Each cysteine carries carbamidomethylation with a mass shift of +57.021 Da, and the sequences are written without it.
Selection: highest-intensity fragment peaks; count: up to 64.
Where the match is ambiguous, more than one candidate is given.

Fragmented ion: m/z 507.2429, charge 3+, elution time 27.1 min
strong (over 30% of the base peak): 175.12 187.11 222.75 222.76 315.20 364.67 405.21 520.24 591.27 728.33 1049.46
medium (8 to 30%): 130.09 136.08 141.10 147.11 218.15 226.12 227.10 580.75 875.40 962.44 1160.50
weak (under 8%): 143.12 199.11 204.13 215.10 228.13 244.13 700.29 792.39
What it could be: {"KDVQSSFHADTER": 0.99}
Modifications: none; Error: +0.4 ppm; Matched intensity: 77%; Backbone bonds with an ion: 9 of 12; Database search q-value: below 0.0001; Organism: Cajanus cajan; Order not shown by the fragments: K1-D2, V3-Q4, T11-E12
Peak identities: 591.27 [y5] | 405.21 [y3] | 315.20 [a3] | 364.67 [y6++] | 1049.46 [y9] | 175.12 [y1] | 728.33 [y6] | 520.24 [y4] | 187.11 [internal DV-CO] | 875.40 [y7] | 580.75 [y10-NH3++] | 1160.50 [y10-NH3] | 962.44 [y8] | 227.10 [b2-NH3] | 226.12 [b2-H2O] | 215.10 [internal DV] | 228.13 [internal VQ] | 792.39 [b7] | 244.13 [b2]

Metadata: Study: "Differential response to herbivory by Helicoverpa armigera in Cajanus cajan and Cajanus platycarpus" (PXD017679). Organism of origin: Cajanus cajan. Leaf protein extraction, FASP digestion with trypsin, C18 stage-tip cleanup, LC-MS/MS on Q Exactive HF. Recorded for this sample: material: leaf. The protease here was trypsin. Instrument for these spectra: Q Exactive HF.